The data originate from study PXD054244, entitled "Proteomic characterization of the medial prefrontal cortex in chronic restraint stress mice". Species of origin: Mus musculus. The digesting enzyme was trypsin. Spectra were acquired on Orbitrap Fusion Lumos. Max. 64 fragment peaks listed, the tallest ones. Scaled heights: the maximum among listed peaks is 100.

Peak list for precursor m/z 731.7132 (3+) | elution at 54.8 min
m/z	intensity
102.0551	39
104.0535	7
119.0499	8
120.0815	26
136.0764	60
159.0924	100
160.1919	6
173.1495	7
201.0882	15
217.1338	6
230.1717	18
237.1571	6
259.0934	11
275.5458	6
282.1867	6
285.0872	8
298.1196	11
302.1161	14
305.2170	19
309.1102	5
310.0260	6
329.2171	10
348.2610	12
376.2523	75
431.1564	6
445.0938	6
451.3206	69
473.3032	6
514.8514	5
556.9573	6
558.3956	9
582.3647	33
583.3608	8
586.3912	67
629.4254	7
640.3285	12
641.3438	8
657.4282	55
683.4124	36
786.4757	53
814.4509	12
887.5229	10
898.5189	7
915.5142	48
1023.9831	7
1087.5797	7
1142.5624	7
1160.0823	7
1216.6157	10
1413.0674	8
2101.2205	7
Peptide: [TMTpro]-APLAEEWDYMTMK[TMTpro]
Match probability: 0.99
Runners-up: none close
Mods: a TMTpro tag on the N-terminus and a TMTpro tag on K13
Elemental formula: C87[13C]14H155N17[15N]4O28S2
Calculated mass: 2192.1143 Da
Explained intensity: 77%
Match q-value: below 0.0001
Source protein: Amine oxidase [flavin-containing] B (Maob, Q8BW75)
Location: 137-149
Species: Mus musculus
Observed mass: 2192.118 Da
Assignments: 102.0551 imm(E), 104.0535 imm(M), 136.0764 imm(Y), 159.0924 imm(W), 201.0882 int. AE, 259.0934 int. EE, 302.1161 int. WD, 305.2170 tag ion, 348.2610 a1, 376.2523 b1, 431.1564 int. EWD, 451.3206 y1, 473.3032 b2, 558.3956 a3, 582.3647 y2, 586.3912 b3, 657.4282 b4, 683.4124 y3, 786.4757 b5, 814.4509 y4, 887.5229 a6, 915.5142 b6, 1216.6157 b8